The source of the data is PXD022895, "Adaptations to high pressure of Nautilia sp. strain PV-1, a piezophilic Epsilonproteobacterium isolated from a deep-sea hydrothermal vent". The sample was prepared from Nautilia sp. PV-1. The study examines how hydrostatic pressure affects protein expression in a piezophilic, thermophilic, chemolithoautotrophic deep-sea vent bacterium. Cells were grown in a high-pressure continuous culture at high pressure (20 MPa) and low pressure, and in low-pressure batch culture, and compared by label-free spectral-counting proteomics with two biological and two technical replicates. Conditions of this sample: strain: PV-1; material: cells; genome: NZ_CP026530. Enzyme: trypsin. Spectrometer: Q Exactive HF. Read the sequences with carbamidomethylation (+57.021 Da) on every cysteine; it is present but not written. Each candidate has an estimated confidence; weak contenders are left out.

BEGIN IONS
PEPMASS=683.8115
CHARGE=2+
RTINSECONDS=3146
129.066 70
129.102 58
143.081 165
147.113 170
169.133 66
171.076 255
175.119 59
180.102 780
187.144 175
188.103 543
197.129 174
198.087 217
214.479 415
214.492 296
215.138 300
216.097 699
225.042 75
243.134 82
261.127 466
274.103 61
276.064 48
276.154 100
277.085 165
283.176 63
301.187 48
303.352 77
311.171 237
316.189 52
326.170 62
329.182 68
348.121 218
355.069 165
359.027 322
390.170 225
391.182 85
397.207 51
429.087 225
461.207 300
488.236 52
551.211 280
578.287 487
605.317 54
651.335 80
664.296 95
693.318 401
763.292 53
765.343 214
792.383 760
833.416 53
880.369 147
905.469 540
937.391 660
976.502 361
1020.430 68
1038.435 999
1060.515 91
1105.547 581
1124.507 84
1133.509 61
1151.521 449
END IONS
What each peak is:
147.11 y1 +K
276.15 y2 +E
391.18 y3 +D
551.21 y4 +C
664.30 y5 +L
765.34 y6 +T
880.37 y7 +D
937.39 y8 +G
1038.44 y9 +T
1151.52 y10 +L
216.10 b2 +NT
329.18 b3 +L
129.10 y1-H2O
1020.43 y9-H2O
1133.51 y10-H2O
198.09 b2-H2O
311.17 b3-H2O
188.10 a2
301.19 a3
274.10 TGD internal
316.19 TLT internal
Candidates, best first:
* NTLTGDTLCDEK, confident
Theoretical neutral mass: 1365.6082 Da; Backbone bonds with an ion: 10 of 11
Looks chimeric with: LM(ox)EAIVDSNTTR, charge 2, m/z 683.34; its peaks: y1 175.12, b2 261.13, b3 390.17, b4 461.21, y5 578.29, y6 693.32, y7 792.38, y8 905.47, y9 976.50, y10 1105.55